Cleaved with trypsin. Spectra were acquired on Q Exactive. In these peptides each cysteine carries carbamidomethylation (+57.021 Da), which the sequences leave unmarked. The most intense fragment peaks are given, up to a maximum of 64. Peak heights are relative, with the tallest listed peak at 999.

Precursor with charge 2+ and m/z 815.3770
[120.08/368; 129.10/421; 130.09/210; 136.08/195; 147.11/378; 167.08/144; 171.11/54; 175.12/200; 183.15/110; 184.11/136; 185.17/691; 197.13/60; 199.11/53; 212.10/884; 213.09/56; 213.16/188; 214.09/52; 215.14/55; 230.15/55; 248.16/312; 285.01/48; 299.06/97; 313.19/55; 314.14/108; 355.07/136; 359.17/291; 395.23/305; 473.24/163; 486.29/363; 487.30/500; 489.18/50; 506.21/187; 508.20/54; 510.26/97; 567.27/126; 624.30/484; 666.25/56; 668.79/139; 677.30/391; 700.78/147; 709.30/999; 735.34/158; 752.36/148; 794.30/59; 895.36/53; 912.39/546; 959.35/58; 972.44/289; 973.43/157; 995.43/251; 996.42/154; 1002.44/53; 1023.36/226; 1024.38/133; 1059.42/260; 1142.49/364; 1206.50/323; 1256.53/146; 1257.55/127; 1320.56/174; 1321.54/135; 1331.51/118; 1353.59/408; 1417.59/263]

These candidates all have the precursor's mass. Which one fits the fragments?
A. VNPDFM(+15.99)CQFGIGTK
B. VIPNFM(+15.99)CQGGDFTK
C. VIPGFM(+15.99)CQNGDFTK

Option B: VIPNFM(+15.99)CQGGDFTK. Match counts for b and y ions: 2 for A, 14 for B and 9 for C.

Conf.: very strong
Ions assigned:
immonium F 120.08
y1-18 129.10
y1-17 130.09
y1 147.11
int(PN-28) 184.11
a2 185.17
int(PN) 212.10
b2 213.16
y2-18 230.15
y2 248.16
int(PNF) 359.17
y3 395.23
int(PNFM(+15.99)) 506.21
y4 510.26
y5 567.27
y6 624.30
y12-64(2+) 677.30
y12-17(2+) 700.78
y12(2+) 709.30
y7-17 735.34
y7 752.36
int(PNFM(+15.99)CQ) 794.30
y8-17 895.36
y8 912.39
y9-64 995.43
y9 1059.42
y10-64 1142.49
y10 1206.50
y11 1320.56
y12-64 1353.59
y12 1417.59